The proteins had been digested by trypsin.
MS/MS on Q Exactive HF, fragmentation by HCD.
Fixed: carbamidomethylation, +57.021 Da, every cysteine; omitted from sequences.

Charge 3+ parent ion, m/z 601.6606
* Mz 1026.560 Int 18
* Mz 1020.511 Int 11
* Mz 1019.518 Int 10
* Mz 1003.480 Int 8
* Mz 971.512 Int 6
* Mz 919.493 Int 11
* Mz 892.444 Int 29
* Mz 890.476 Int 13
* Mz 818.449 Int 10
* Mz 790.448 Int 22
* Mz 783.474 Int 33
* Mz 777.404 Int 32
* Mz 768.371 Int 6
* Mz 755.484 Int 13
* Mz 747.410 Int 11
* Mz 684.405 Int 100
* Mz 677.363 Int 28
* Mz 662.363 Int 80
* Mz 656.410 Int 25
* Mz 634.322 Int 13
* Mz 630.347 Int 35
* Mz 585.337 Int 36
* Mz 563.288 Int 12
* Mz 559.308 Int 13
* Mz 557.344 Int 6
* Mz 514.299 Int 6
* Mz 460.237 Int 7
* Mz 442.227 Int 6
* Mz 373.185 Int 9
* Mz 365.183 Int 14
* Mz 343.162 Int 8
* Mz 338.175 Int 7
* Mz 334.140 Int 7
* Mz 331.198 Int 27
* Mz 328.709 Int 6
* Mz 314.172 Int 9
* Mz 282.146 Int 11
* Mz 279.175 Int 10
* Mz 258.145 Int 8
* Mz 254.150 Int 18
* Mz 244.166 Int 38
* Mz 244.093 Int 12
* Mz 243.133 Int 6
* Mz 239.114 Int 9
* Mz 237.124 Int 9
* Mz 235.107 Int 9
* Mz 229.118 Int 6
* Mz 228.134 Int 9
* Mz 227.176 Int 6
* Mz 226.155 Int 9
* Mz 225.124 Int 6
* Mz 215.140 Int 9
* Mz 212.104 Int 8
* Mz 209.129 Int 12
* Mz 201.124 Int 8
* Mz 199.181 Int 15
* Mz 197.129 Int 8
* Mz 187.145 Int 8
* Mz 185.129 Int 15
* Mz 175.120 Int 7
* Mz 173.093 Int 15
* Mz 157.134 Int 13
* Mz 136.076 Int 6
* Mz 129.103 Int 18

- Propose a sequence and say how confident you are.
  TDRLVVVQDFAVESPK
Assignment confidence: 0.99

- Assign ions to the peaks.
  129.103 y1-18, 201.124 int. VE-28, 226.155 y2-18, 228.134 int. VQ, 229.118 int. VE, 244.093 int. QD, 244.166 y2, 314.172 y3-17, 331.198 y3, 334.140 int. DFA, 343.162 int. VQD, 373.185 b3, 442.227 y4-18, 460.237 y4, 557.344 a5, 559.308 y5, 585.337 b5, 630.347 y6, 656.410 a6, 684.405 b6, 755.484 a7, 783.474 b7, 892.444 y8, 1003.480 y9-17, 1020.511 y9, 1026.560 b9